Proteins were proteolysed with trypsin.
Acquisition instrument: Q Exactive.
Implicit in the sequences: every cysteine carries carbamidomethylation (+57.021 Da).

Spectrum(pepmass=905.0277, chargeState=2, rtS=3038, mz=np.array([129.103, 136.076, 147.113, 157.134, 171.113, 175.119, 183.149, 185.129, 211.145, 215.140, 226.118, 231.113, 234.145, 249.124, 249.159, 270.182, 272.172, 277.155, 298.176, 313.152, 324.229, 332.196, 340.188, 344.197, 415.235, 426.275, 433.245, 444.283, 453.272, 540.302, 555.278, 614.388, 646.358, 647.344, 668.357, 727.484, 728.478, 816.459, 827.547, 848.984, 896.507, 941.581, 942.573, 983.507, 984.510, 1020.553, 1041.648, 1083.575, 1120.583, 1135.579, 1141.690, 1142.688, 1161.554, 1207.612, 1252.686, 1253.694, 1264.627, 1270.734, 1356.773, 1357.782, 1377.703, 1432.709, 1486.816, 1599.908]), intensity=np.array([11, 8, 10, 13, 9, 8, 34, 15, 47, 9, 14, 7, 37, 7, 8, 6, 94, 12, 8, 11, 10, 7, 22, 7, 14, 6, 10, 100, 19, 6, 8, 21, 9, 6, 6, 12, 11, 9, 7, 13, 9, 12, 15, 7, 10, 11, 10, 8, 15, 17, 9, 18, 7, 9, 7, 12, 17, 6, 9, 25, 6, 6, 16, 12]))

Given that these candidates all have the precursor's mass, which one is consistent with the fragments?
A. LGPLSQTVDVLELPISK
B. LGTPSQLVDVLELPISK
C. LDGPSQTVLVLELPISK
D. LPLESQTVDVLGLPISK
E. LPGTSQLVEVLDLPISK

Option D, LPLESQTVDVLGLPISK.

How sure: 0.99
Annotated peaks:
y1-H2O: 129.10
y1: 147.11
a2: 183.15
b2: 211.15
y2: 234.15
internal-VLG: 270.18
internal-PIS: 298.18
b3: 324.23
internal-PLE: 340.19
y4-H2O: 426.28
y4: 444.28
b4: 453.27
b5: 540.30
internal-PLESQ: 555.28
y6: 614.39
b6: 668.36
precursor-NH3++: 896.51
b9: 983.51
y11: 1141.69
b12: 1252.69
y13: 1356.77
Probable second peptide in the scan: AIFTLENGFGINNGTLK [z=2] - b2 185.13, b3 332.20, b4 433.25, y6 646.36, y8 816.46, y10 1020.55